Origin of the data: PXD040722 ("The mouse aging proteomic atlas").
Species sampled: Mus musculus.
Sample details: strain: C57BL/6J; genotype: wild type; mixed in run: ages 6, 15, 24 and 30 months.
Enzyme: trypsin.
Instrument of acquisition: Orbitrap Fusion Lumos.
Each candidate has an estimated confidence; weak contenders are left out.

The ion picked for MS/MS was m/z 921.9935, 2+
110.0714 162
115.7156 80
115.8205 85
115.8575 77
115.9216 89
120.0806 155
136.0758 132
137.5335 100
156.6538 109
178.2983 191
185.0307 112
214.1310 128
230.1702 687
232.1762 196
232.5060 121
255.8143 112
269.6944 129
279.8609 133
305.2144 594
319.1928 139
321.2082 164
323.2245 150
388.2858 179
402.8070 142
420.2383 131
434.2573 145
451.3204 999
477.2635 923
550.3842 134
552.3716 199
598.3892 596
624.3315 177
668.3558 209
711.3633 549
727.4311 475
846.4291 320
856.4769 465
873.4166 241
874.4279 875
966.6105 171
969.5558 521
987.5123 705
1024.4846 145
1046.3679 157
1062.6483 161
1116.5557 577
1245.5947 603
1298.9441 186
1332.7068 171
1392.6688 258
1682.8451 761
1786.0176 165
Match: [+304.2071]-GDFSYLEEFK[+304.2071] (prob. 0.99)
Modified residues: a TMTpro tag on the N-terminus and a TMTpro tag on K10
Precursor error: +1.5 ppm
Share of listed intensity explained: 59%
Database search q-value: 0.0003
Protein match: Spatacsin (Spg11, Q3UHA3)
Taxon: Mus musculus
Neutral mass: 1841.972 Da
Peak identities: {"F immonium": 120.0806, "Y immonium": 136.0758, "whole tag": 305.2144, "y1": 451.3204, "b2": 477.2635, "y2": 598.3892, "b3": 624.3315, "b4": 711.3633, "y3": 727.4311, "a5": 846.4291, "y4": 856.4769, "b5": 874.4279, "y5": 969.5558, "b6": 987.5123, "b7": 1116.5557, "b8": 1245.5947, "b9": 1392.6688}